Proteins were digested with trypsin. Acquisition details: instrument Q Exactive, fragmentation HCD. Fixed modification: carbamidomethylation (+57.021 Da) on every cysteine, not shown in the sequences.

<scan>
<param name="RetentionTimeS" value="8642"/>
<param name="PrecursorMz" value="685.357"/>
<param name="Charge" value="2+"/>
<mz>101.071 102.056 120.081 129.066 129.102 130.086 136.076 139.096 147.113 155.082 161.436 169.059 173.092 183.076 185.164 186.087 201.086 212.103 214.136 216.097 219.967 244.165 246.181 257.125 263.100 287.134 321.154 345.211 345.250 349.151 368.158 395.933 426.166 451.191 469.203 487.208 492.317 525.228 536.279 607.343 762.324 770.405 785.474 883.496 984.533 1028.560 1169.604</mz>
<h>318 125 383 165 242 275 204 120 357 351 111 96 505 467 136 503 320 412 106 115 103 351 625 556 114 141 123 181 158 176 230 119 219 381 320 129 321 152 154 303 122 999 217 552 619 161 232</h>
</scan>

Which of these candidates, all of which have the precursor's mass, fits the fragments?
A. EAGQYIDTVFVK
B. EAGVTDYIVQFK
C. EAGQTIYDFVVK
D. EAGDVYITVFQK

C, which is EAGQTIYDFVVK. Matched b and y ions by option: 6 for A, 3 for B, 11 for C and 3 for D.

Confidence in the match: 0.99
Peak identities: y6+ (770.405), y2+ (246.181), y8+ (984.533), AGQ internal (257.125), y7+ (883.496), a2+ (173.092), GQ internal (186.087), b2-H2O+ (183.076), imm(F) (120.081), y1+ (147.113), y4+ (492.317), b2+ (201.086), b5-H2O+ (469.203), imm(Q) (101.071), y5+ (607.343), y1-NH3+ (130.086), y1-H2O+ (129.102), y10+ (1169.604), b4-H2O+ (368.158), YDF internal (426.166), imm(Y) (136.076), AG internal (129.066), y3+ (345.250), GQT internal (287.134), b5+ (487.208), a1+ (102.056), DF internal (263.100)